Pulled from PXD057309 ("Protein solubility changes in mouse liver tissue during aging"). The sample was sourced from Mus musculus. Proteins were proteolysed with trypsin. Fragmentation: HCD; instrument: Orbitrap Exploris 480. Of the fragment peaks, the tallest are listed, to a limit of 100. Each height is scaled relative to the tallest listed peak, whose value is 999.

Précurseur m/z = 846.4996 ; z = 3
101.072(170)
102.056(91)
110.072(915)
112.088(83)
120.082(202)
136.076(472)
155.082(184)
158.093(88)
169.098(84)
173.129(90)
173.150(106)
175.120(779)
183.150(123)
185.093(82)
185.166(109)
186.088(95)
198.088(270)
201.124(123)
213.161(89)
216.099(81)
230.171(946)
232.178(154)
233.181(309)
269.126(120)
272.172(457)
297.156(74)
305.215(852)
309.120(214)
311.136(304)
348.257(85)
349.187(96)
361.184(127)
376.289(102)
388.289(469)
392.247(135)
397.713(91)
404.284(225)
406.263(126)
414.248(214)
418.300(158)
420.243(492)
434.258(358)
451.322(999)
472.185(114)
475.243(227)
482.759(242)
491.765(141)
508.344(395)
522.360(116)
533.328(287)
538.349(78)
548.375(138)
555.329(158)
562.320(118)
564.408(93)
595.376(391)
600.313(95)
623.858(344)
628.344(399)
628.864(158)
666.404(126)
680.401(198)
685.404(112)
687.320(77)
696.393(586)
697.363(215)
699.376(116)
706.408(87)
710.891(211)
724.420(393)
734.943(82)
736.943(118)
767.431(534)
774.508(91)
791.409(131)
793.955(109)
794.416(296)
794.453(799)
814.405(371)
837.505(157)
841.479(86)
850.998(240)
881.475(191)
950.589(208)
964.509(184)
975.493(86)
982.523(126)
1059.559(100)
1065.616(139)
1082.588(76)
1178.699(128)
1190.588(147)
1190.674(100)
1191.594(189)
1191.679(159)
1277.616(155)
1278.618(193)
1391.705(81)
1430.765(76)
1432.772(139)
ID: (+304.21)-EQHDK(+304.21)ILDLIESGK(+304.21) (confidence 99%)
Calculated monoisotopic mass: 2536.4682 Da; Error: +3.4 ppm; Protein match: Aldehyde dehydrogenase 1A1 (Aldh1a1, P24549); Position in protein: 349-362; Species: Mus musculus; Neutral mass: 2536.477 Da
Ions assigned: y1 (451.32), immonium H (110.07), intact tag (305.22), b8^2 (794.45), y2 (508.34), y4 (724.42), y3 (595.38), b4 (814.41), b1 (434.26), b5^2 (623.86), b9^2 (851.00), y6 (950.59), b6^2 (680.40), immonium Q (101.07), y5 (837.51), y7 (1065.62), y8 (1178.70), a1 (406.26), b7^2 (736.94), b2 (562.32), b3 (699.38), immonium E (102.06), int. DK(+304.21)IL (774.51), y4-H2O (706.41)